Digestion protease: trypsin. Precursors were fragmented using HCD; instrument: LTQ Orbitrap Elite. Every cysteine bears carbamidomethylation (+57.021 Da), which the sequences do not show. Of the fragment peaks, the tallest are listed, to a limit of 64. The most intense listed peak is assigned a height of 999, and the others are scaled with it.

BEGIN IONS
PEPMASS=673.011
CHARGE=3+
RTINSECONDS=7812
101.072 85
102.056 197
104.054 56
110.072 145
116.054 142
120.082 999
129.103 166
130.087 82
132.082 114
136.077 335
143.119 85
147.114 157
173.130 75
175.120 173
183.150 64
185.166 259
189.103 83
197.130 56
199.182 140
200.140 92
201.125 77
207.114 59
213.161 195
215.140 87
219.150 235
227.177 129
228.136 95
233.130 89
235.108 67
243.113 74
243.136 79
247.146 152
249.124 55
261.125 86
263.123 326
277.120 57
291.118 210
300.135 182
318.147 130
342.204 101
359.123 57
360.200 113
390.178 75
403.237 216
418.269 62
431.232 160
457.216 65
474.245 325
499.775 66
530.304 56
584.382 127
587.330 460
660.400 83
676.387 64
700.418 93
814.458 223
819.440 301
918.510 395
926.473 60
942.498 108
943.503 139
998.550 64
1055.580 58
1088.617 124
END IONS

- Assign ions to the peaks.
  101.072 is Imm-Q, 102.056 is Imm-E, 120.082 is Imm-F, 175.120 is y1, 185.166 is a2, 213.161 is b2, 342.204 is b3, 359.123 is internal NDE, 360.200 is y3, 457.216 is y4-NH3, 474.245 is y4, 587.330 is y5, 700.418 is y6, 814.458 is y7, 926.473 is y8-NH3, 943.503 is y8

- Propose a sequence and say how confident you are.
  * VLELNDENFENILNGQR | 0.99

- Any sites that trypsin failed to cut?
  It has none.

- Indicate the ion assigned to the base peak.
  Peak m/z 120.082 -> Imm-F: the immonium ion of phenylalanine.

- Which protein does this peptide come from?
  Dolichyl-diphosphooligosaccharide--protein glycotransferase (CAALFM_C505020CA, Q5AK26), residues 91 to 107.

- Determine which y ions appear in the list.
  y1, y3, y4, y5, y6, y7 and y8.